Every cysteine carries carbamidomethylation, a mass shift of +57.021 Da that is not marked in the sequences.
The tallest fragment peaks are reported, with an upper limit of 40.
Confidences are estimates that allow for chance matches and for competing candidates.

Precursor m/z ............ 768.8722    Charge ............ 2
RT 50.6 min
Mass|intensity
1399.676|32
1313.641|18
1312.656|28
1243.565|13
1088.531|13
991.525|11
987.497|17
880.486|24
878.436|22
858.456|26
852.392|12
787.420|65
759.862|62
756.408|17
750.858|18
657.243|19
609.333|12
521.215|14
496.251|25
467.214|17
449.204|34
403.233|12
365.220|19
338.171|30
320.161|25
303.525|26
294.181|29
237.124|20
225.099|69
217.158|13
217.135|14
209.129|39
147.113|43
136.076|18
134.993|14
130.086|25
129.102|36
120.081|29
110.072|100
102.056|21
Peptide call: HSSDTEPFSALAFK
ID confidence: 90%
Mods: none | Elemental formula: C69H101N17O23 | Error: +2.7 ppm | Cleavages seen: 6 of 13 | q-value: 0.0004 | Residues the ladder does not order: S3-E6, P7-L11
Explained peaks: 102.056: Imm-E, 110.072: Imm-H, 120.081: Imm-F, 129.102: y1-H2O, 130.086: y1-NH3, 147.113: y1, 225.099: b2, 294.181: y2, 365.220: y3, 403.233: internal ALAF, 521.215: b10-H2O++, 657.243: b6, 759.862: prec-H2O++, 880.486: y8, 991.525: y9-H2O, 1243.565: b12, 1312.656: y12, 1399.676: y13

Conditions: organism=Cohnella sp. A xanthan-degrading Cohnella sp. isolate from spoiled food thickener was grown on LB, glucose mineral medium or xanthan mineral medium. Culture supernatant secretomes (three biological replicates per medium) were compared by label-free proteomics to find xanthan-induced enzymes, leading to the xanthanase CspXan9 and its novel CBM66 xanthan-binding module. Digestion was done with trypsin. Instrument = Q Exactive HF; fragmentation = HCD.